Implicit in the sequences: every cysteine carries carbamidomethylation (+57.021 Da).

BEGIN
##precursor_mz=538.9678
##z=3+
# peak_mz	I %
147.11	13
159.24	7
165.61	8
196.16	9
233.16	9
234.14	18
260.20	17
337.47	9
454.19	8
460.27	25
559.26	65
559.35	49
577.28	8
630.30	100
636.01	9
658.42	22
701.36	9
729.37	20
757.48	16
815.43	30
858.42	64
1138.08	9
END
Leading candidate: RGVMN[Deamidated]AVEVVVAELK (0.95)
Modifications: deamidation on N5; Monoisotopic mass: 1613.8811 Da; Backbone bonds with an ion: 9 of 14; Protein match: Chaperonin homolog Hsp-60, mitochondrial (hsp-60, P50140); Species: Caenorhabditis elegans; Residues the ladder does not order: R1-N5, A12-E13
Peak annotations: [(147.11, "y1"), (260.20, "y2"), (460.27, "y4"), (559.26, "b5"), (559.35, "y5"), (630.30, "b6"), (658.42, "y6"), (729.37, "b7"), (757.48, "y7"), (858.42, "b8")]

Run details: The biological source of the sample is Caenorhabditis elegans. Sample conditions: material: whole worm lysate, RNA bait pulldown; time: gravid adult; medium: NGM plates with E. coli HB101. The digesting enzyme was trypsin. Spectra from Q Exactive. Where isotope peaks gave a fragment's charge, it was converted to its singly charged m/z.